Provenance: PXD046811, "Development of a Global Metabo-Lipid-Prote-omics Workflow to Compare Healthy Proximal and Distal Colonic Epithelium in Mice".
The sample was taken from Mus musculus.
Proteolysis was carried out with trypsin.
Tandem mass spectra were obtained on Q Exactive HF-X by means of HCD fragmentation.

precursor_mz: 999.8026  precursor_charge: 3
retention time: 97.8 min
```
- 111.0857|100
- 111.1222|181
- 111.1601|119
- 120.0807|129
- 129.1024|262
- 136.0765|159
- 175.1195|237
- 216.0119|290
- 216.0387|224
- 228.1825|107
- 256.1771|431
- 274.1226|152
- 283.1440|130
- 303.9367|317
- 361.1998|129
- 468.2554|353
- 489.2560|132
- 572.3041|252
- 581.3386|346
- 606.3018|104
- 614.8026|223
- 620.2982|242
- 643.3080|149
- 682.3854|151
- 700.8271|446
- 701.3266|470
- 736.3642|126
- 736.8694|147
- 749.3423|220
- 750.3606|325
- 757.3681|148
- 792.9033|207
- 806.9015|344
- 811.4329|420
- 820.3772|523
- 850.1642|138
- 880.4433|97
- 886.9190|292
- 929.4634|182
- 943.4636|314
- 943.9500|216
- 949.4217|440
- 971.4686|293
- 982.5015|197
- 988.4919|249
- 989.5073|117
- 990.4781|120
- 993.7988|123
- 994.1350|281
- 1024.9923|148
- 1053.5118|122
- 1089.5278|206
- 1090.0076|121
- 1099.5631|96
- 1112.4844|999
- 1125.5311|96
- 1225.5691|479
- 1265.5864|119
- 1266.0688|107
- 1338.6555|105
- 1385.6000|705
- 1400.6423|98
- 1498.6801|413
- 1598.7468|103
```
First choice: RVPDITEC(+57.02)KEGDVLC(+57.02)IYEAEMQWR (99%)
PTMs: carbamidomethylation on C8 and carbamidomethylation on C15; Molecular formula: C128H201N35O42S3; Calculated monoisotopic mass: 2996.3830 Da; Mass error: +1.0 ppm; Matched intensity: 70%; Backbone bonds with an ion: 21 of 23; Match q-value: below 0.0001; Observed mass: 2996.386 Da
Fragment matches:
120.0807: b2-NH3^2
136.0765: Imm-Y
175.1195: y1
228.1825: a2
256.1771: b2
274.1226: internal-LC(+57.02)
361.1998: y2
468.2554: b4
489.2560: y3
581.3386: b5
614.8026: b10^2
620.2982: y4
643.3080: b11^2
682.3854: b6
700.8271: b12^2
701.3266: b12^2 isotope
749.3423: y5
750.3606: b13^2
806.9015: b14^2
811.4329: b7
820.3772: y6
886.9190: b15^2
943.4636: b16^2
949.4217: y7
971.4686: b8
993.7988: p-H2O^3
994.1350: p-NH3^3
1024.9923: b17^2
1089.5278: b18^2
1099.5631: b9
1112.4844: y8
1225.5691: y9
1265.5864: y20^2
1385.6000: y10
1400.6423: b12
1498.6801: y11